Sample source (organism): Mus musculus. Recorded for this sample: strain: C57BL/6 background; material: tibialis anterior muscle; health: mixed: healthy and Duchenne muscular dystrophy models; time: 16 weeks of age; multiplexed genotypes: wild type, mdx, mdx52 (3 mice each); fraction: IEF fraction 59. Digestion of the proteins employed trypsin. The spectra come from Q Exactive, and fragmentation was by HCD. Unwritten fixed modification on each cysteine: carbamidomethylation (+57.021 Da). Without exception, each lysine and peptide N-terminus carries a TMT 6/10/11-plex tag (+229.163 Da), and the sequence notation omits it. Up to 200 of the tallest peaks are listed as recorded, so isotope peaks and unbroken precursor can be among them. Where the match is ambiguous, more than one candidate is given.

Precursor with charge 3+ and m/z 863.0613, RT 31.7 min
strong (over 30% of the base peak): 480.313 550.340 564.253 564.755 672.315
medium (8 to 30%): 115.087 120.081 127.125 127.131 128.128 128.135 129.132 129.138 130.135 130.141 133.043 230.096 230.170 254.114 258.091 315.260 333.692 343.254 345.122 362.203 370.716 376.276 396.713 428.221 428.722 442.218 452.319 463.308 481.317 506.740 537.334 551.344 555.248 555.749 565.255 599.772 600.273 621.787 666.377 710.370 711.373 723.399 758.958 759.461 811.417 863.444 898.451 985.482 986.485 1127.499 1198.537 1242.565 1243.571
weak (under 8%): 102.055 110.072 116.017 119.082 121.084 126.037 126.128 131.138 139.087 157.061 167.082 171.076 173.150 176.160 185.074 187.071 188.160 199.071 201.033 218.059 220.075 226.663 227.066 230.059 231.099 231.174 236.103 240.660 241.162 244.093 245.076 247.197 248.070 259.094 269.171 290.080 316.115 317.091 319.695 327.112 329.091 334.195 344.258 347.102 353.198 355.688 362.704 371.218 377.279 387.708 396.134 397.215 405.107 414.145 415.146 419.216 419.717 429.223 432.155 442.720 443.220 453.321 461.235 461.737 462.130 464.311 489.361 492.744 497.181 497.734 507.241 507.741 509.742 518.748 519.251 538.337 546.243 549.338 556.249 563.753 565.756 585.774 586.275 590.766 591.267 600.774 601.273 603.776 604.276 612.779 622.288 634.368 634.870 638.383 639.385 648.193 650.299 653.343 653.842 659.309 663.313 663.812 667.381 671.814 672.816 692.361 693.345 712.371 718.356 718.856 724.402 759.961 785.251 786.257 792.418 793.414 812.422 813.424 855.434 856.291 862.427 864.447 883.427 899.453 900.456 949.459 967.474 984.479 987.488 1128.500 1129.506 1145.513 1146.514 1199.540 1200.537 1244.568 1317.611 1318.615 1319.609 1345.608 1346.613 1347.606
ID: LHGEGCEDAFPCSSTCSSK [99%]
Precursor mass error: +2.6 ppm; Share of listed intensity explained: 78%; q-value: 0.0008; From protein: Inositol polyphosphate-4-phosphatase type I A (Inpp4a, Q9EPW0); Protein positions: 555-573; Organism: Mus musculus; Observed mass: 2586.162 Da
Peaks accounted for: 564.253 = b8++; 564.755 = b8++ isotope; 550.340 = y3; 480.313 = b2; 230.170 = whole tag; 258.091 = internal PC; 710.370 = y4; 463.308 = y2; 599.772 = b9++; 343.254 = b1; 376.276 = y1; 666.377 = b4; 985.482 = y7; 565.255 = b8++ 2nd isotope; 362.203 = b5++; 120.081 = immonium F; 811.417 = y5; 230.096 = internal PC-CO; 555.248 = b8-H2O++; 898.451 = y6; 129.138 = tag reporter; 129.132 = tag reporter; 442.218 = b6++; 1242.565 = y9; 130.135 = tag reporter; 130.141 = tag reporter; 723.399 = b5; 506.740 = b7++; 600.273 = b9++ isotope; 128.128 = tag reporter; 133.043 = immonium C(cam); 128.135 = tag reporter; 1127.499 = b8; 333.692 = b4++; 621.787 = y9++; 1243.571 = y9 isotope; 986.485 = y7 isotope; 127.131 = tag reporter; 555.749 = b8-H2O++ isotope; 127.125 = tag reporter; 345.122 = internal PCS; 551.344 = y3 isotope; 481.317 = b2 isotope; 452.319 = a2; 537.334 = b3; 315.260 = a1; 1198.537 = b9; 711.373 = y4 isotope; 218.059 = internal GC; 126.128 = tag reporter; 622.288 = y9++ isotope; 812.422 = y5 isotope; 131.138 = tag reporter; 442.720 = b6++ isotope; 1145.513 = y8; 240.660 = b2++; 899.453 = y6 isotope; 1345.608 = b10; 1128.500 = b8 isotope; 362.704 = b5++ isotope; 600.774 = b9++ 2nd isotope; 667.381 = b4 isotope; 507.241 = b7++ isotope; 1346.613 = b10 isotope; 1199.540 = b9 isotope; 638.383 = a4; 1244.568 = y9 2nd isotope; 464.311 = y2 isotope; 556.249 = b8-H2O++ 2nd isotope; 344.258 = b1 isotope; 405.107 = internal CED; 724.402 = b5 isotope; 565.756 = b8++ 3rd isotope; 1317.611 = a10; 1318.615 = a10 isotope; 590.766 = b9-H2O++; 987.488 = y7 2nd isotope; 334.195 = b4++ isotope; 248.070 = internal CS; 1129.506 = b8 2nd isotope; 110.072 = immonium H; 244.093 = internal GEG; 187.071 = internal GE; 269.171 = b3++; 1146.514 = y8 isotope; 462.130 = internal GCED; 290.080 = internal CE; 377.279 = y1 isotope; 259.094 = internal PC isotope; 497.734 = b7-H2O++; 813.424 = y5 2nd isotope; 883.427 = b6; 231.174 = whole tag isotope; 967.474 = y7-H2O; 329.091 = internal EGC-H2O; 220.075 = internal CS-CO; 453.321 = a2 isotope; 327.112 = internal PCS-H2O; 591.267 = b9-H2O++ isotope; 507.741 = b7++ 2nd isotope; 432.155 = internal PCSS; 1200.537 = b9 2nd isotope; 855.434 = a6; 712.371 = y4 2nd isotope; 538.337 = b3 isotope; 900.456 = y6 2nd isotope; 231.099 = internal PC-CO isotope; 612.779 = y9-H2O++; 227.066 = internal ED-H2O; 1347.606 = b10 2nd isotope; 353.198 = b5-H2O++; 316.115 = internal EDA; 601.273 = b9++ 3rd isotope; 245.076 = internal ED; 355.688 = y4++; 692.361 = y4-H2O; 443.220 = b6++ 2nd isotope; 102.055 = immonium E; 693.345 = y4-NH3; 347.102 = internal EGC; 241.162 = b2++ isotope; 121.084 = immonium F isotope; 230.059 = internal CS-H2O; 1319.609 = a10 2nd isotope; 639.385 = a4 isotope